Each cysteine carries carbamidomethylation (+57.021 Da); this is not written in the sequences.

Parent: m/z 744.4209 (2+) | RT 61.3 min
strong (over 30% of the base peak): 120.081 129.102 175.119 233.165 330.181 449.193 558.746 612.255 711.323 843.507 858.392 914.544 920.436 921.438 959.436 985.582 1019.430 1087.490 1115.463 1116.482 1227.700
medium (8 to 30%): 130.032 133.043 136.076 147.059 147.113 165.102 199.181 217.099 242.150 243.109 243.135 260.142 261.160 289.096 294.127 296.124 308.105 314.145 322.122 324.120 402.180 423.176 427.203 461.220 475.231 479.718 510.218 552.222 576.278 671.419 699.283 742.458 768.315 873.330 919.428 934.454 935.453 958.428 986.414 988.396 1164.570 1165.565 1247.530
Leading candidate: LFGGQAATAGNIIVR
Probability: 99%
Elemental formula: C66H110N20O19 | Monoisotopic mass: 1486.8256 Da | Explained intensity: 25% | Bond coverage: 7 of 14 | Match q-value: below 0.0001 | Observed mass: 1486.827 Da
Explained peaks: immonium F 120.081; y1 175.119; a2 233.165; int(GGQ) 243.109; b2 261.160; int(GGQA) 314.145; y6 671.419; y7 742.458; y8 843.507; y9 914.544; y10 985.582

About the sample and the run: Digestion of the proteins employed trypsin. Mass spectrometer Q Exactive HF-X, fragmentation HCD.